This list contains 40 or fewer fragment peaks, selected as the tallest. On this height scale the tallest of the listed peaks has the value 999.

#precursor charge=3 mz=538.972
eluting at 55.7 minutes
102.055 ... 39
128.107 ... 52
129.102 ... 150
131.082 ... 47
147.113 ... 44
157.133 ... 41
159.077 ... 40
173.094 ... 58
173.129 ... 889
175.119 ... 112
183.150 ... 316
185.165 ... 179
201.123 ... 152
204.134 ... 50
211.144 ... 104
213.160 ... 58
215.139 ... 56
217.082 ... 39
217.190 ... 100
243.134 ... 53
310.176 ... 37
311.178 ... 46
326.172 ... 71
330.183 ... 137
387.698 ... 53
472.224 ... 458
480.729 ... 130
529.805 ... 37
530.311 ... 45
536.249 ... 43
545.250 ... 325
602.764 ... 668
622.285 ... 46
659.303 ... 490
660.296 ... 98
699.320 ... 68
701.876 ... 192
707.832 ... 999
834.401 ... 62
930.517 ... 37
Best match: VLSAADKGNVKAAWGK
Estimated probability: 90%
Other candidates: none found
Monoisotopic mass: 1613.8889 Da; Bond coverage: 5 of 15; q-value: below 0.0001; Source protein: Hemoglobin subunit alpha (HBA, P01966); Residues: 2-17; Neutral mass: 1613.894 Da; Residues whose order the peaks leave open: V1-L2, S3-D6, G8-W14
Fragment matches: y(14)++ at 701.876, a(2) at 185.165, y(1)-H2O at 129.102, b(2) at 213.160, y(2) at 204.134, y(10)++ isotope at 530.311, y(1) at 147.113, y(9) at 930.517, y(10)++ at 529.805

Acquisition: Sample: Homo sapiens. Recorded for this sample: material: brain tissue; clinical group: idiopathic Parkinson's disease. The protease used was trypsin. Spectra were acquired by HCD fragmentation; the instrument was Q Exactive HF.